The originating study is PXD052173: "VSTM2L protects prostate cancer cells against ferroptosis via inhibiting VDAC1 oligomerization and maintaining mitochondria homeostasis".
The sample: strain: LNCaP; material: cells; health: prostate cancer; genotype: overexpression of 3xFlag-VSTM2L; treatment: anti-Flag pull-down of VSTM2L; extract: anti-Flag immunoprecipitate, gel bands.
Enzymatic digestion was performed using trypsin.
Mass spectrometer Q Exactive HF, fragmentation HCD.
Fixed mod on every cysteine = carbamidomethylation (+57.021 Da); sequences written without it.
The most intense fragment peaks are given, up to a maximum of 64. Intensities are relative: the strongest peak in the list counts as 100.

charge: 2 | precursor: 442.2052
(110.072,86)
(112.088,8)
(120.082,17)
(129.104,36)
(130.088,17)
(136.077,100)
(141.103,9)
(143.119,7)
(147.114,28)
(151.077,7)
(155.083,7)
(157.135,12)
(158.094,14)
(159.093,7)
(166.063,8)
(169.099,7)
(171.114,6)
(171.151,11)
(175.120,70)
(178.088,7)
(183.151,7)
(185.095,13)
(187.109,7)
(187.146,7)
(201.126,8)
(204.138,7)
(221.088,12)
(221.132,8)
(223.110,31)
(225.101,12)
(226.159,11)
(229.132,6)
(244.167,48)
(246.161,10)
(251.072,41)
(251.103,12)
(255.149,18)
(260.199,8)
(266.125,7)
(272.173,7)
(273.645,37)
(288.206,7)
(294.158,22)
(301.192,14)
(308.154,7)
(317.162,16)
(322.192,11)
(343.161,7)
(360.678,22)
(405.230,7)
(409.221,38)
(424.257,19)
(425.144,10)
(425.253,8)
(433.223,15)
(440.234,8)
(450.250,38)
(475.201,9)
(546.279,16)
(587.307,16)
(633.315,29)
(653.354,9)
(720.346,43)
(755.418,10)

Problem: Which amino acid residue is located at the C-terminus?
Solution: Arginine [R].

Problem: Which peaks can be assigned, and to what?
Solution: y1 +R = 175.120, y2 +A = 246.161, y3 +Y = 409.221, y4 +H = 546.279, y4 2+ = 273.645, y5 +S = 633.315, y5 2+ = 317.162, y6 +S = 720.346, y6 2+ = 360.678, b2 +YS = 251.103, b4 +SH = 475.201, y1-NH3 = 158.094, y2-NH3 = 229.132, y5-H2O 2+ = 308.154, a2 = 223.110, SH internal = 225.101, immonium H = 110.072, immonium R-NH3 = 112.088, immonium Y = 136.077

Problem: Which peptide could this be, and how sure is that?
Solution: YSSHYAR
Match probability: 99%

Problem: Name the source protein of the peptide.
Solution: Periphilin-1 (PPHLN1, Q8NEY8), residues 112 to 118.

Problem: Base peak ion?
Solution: The identity of the m/z 136.077 peak is immonium Y: the immonium ion of tyrosine.